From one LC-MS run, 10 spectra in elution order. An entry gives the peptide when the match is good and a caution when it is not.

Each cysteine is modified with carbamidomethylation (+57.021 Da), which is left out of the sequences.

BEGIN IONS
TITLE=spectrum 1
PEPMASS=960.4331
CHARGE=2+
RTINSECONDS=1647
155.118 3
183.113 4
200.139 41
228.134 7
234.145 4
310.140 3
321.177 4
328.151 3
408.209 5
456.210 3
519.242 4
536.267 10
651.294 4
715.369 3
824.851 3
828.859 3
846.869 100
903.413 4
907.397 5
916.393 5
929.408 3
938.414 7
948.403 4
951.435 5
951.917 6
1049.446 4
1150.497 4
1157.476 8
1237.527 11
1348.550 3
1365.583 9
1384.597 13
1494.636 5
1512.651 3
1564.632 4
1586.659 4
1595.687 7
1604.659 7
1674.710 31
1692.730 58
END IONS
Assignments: nothing assigned
Sequence: unassigned

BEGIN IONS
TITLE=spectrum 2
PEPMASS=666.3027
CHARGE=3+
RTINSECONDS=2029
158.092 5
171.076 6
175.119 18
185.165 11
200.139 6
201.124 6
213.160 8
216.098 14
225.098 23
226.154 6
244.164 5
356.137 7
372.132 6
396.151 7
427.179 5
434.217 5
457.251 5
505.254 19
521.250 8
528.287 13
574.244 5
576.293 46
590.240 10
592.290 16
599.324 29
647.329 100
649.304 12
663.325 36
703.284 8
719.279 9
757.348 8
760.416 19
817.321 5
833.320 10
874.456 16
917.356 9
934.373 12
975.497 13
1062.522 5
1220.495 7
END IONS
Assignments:
175.12,y1
434.22,y3
505.25,y4
576.29,y5
647.33,y6
760.42,y7
874.46,y8
975.50,y9
1062.52,y10
225.10,b2
372.13,b3
590.24,b5
719.28,b6
833.32,b7
934.37,b8
158.09,y1-NH3
917.36,b8-NH3
216.10,NT internal
356.14,HM(ox)A internal
Sequence: SHM(ox)AFENTSTNIAAAQMR as its M+1 isotope
Match confidence: fairly high, 85%

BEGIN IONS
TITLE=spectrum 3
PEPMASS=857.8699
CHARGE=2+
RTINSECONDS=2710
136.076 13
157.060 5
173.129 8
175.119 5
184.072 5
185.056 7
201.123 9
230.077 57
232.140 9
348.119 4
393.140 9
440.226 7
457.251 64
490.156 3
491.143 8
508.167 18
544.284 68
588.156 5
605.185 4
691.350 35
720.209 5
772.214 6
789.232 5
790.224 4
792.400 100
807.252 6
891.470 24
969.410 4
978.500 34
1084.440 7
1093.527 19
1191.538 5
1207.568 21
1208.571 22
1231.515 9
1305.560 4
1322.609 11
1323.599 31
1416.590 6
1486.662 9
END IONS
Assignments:
175.12,y1
232.14,y2
457.25,y4
544.28,y5
691.35,y6
792.40,y7
891.47,y8
978.50,y9
1093.53,y10
1207.57,y11
230.08,b2
393.14,b3
508.17,b4
440.23,y4-NH3
1305.56,y12-NH3
490.16,b4-H2O
491.14,b4-NH3
605.19,b5-NH3
720.21,b6-NH3
173.13,VT-CO internal
201.12,VT internal
136.08,imm. Y
1208.57,y11 M+1
Sequence: NN(deam)YDNDSVTFSPQGR
Match confidence: fairly high, 85%
Other candidates: N(deam)NYDNDSVTFSPQGR (very low, 15%)
Localization is not certain.

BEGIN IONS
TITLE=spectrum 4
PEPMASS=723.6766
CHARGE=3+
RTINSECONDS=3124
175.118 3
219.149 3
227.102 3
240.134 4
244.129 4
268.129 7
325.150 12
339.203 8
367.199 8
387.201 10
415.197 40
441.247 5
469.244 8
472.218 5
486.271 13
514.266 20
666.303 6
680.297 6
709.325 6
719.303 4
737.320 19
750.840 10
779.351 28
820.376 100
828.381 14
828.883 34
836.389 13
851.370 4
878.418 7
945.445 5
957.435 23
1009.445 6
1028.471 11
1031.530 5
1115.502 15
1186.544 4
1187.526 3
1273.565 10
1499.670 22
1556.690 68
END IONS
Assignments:
175.12,y1
666.30,y5
820.38,y7
957.44,y8
1028.47,y9
1115.50,y10
1186.54,y11
1273.57,y12
1499.67,y14
1556.69,y15
828.38,y16(2+)
268.13,b3
415.20,b4
514.27,b5
240.13,a3
387.20,a4
486.27,a5
227.10,PE internal
Sequence: N(-nh3)GLFVVGPESASAHPGPACYR
Match confidence: medium, 70%

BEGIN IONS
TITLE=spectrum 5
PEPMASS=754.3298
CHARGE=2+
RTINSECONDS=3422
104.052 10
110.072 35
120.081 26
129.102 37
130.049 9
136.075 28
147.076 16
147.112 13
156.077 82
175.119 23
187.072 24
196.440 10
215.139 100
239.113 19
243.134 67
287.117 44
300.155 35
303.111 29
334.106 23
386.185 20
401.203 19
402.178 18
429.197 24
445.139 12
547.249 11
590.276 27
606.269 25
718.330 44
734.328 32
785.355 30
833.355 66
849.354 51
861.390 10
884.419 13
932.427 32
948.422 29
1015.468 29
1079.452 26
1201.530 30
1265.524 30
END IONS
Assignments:
156.08,y1
287.12,y2
386.19,y3
590.28,y5
718.33,y7
833.36,y8
932.43,y9
1265.52,y12
243.13,b2
300.16,b3
429.20,b4
1015.47,y10-CH4SO
1201.53,y12-CH4SO
215.14,a2
401.20,a4
187.07,EG internal
334.11,GEM(ox) internal
104.05,imm. M
110.07,imm. H
120.08,imm. F
Sequence: LEGEM(ox)VDGAGFVMH
Match confidence: low, 55%
Other candidates: LEGEMVDGAGFVM(ox)H (low, 45%)
Localization is not certain.

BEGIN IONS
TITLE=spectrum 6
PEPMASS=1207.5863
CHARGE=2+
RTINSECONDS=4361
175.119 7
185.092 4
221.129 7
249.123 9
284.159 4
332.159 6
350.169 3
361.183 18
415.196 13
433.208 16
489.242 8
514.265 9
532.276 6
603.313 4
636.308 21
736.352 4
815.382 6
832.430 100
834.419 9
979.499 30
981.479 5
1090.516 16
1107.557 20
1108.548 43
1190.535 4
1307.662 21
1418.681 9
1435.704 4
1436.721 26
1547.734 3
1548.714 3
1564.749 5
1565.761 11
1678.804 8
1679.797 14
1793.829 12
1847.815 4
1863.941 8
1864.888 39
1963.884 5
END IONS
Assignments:
175.12,y1
361.18,y3
489.24,y4
636.31,y5
832.43,y7
979.50,y8
1107.56,y9
1307.66,y11
1436.72,y12
1564.75,y13
1678.80,y14
1793.83,y15
1864.89,y16
249.12,b2
350.17,b3
736.35,b7
1679.80,b15
1090.52,y9-NH3
1418.68,y12-H2O
1547.73,y13-NH3
332.16,b3-H2O
433.21,b4-H2O
532.28,b5-H2O
603.31,b6-H2O
1190.54,b11-H2O
221.13,a2
Sequence: TFTTVADNQQ(deam)TVQFPVFQGER
Match confidence: fairly high, 95%

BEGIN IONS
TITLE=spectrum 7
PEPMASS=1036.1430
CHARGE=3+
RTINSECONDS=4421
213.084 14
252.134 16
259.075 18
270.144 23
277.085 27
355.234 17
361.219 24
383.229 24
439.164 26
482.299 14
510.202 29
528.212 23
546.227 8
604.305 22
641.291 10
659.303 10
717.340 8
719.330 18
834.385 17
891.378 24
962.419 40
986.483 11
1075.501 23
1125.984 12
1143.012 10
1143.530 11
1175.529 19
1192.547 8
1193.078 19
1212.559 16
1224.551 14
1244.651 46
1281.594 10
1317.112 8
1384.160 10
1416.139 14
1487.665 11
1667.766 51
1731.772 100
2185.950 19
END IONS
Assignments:
361.22,y3
604.31,y5
719.33,y6
891.38,y8
962.42,y9
1075.50,y10
1212.56,y11
1224.55,y21(2+)
277.09,b2
546.23,b5
659.30,b6
986.48,b9
259.08,b2-H2O
528.21,b5-H2O
641.29,b6-H2O
252.13,PTA-H2O internal
270.14,PTA internal
383.23,PTAI internal
439.16,M(diox)FQ internal
482.30,PTAIV internal
Sequence: EM(ox)PTAIVVEEMIPM(diox)FQHLAGDDQDSVR
Match confidence: very low, 20%
Other candidates: EM(ox)PTAIVVEEM(diox)IPMFQHLAGDDQDSVR (very low, 15%)
Localization is not certain.

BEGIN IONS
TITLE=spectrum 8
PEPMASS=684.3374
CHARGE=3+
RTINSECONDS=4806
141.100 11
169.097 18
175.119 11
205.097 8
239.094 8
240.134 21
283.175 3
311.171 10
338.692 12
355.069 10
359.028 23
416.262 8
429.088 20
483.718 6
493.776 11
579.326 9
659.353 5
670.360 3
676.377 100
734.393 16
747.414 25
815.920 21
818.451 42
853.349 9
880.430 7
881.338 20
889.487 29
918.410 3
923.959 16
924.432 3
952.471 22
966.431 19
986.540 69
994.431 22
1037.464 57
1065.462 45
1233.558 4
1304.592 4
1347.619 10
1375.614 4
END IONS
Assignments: nothing assigned
Sequence: no reliable match

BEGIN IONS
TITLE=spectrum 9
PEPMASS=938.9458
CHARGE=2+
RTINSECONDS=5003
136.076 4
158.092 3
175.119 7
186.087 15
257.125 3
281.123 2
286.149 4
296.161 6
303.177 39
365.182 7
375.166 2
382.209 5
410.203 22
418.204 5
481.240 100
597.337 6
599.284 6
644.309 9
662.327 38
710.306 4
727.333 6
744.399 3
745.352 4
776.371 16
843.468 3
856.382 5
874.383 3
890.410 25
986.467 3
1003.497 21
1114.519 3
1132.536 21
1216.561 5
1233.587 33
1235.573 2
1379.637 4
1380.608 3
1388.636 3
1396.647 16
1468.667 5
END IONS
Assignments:
175.12,y1
303.18,y2
418.20,y3
662.33,y5
776.37,y6
890.41,y7
1003.50,y8
1132.54,y9
1233.59,y10
1396.65,y11
296.16,b3
410.20,b4
481.24,b5
644.31,b6
745.35,b7
158.09,y1-NH3
286.15,y2-NH3
986.47,y8-NH3
1114.52,y9-H2O
1216.56,y10-NH3
856.38,b8-H2O
382.21,a4
186.09,AN internal
257.13,ANA internal
136.08,imm. Y
Sequence: (pyro)-EIANAYTELNNPFDQR
Match confidence: medium, 75%

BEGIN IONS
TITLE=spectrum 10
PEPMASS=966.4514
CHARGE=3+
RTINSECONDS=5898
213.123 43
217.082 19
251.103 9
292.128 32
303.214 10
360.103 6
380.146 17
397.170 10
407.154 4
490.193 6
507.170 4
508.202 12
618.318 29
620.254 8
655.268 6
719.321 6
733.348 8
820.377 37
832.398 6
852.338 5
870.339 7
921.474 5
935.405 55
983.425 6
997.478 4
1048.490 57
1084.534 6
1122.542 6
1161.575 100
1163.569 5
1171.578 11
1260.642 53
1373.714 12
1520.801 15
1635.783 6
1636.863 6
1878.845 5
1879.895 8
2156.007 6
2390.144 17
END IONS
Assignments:
303.21,y2
618.32,y5
733.35,y6
820.38,y7
935.41,y8
1048.49,y9
1161.58,y10
1260.64,y11
1373.71,y12
1520.80,y13
1879.90,y16
2156.01,y18
2390.14,y20
217.08,b2
380.15,b3
508.20,b4
655.27,b5
490.19,b4-H2O
251.10,SY internal
292.13,YQ internal
360.10,DED internal
407.15,DYQ internal
507.17,DEDF internal
Sequence: TDYQFSYIDEDFLVLIDSN(deam)GEEKR
Match confidence: high, 99%

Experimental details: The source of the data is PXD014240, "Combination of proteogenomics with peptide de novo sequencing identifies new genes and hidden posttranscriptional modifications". Derived from Sordaria macrospora. Mycelium ground in liquid nitrogen, buffer extraction, ethanol precipitation, trypsin or GluC digestion; fractionated peptides on Ultimate 3000 nanoLC with Q Exactive HF, or unfractionated on Orbitrap Fusion Lumos for label-free quantification and PRM; PEAKS searches. Recorded for this sample: strain: R19027 (wild type); genotype: wild type; genome: PRJNA391581; material: mycelium; time: 7 days; medium: BMM liquid medium; method: trypsin digestion, pH 8. The proteins had been digested by trypsin.